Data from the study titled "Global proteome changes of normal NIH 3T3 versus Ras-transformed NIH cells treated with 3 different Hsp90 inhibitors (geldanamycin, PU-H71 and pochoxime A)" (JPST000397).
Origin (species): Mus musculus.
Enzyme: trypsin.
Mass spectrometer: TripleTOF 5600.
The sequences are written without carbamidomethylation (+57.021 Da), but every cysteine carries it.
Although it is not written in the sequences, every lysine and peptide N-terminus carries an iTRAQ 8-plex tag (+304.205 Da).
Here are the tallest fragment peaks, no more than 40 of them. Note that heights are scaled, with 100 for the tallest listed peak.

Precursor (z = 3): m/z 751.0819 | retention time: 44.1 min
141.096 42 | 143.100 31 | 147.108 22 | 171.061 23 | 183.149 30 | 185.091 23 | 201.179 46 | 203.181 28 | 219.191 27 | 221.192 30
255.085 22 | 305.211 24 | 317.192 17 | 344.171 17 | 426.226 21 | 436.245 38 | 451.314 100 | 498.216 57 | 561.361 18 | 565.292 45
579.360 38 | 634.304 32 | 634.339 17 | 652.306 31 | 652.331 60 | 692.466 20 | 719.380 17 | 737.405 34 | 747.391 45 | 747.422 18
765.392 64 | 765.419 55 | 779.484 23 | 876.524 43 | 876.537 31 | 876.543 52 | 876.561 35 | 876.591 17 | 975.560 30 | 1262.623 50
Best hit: MESLPLGDDLPSLQK (very strong)
PTMs: only the fixed ones
Molecular formula: C85[13C]14H167N23[15N]2O31S
Precursor mass error: -6.8 ppm
Share of listed intensity explained: 44%
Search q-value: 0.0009
Protein match: Utrophin (Utrn, E9Q6R7)
Organism: Mus musculus
Residues whose order the peaks leave open: P5-L6, G7-D9, L13-Q14
Labelled peaks: cleaved tag at 305.211 | b1 at 436.245 | y1 at 451.314 | int. PLGDD at 498.216 | b2 at 565.292 | b3 at 652.331 | y3 at 692.466 | b4-H2O at 747.391 | b4 at 765.419 | y4 at 779.484 | y5 at 876.543 | b6 at 975.560 | b9 at 1262.623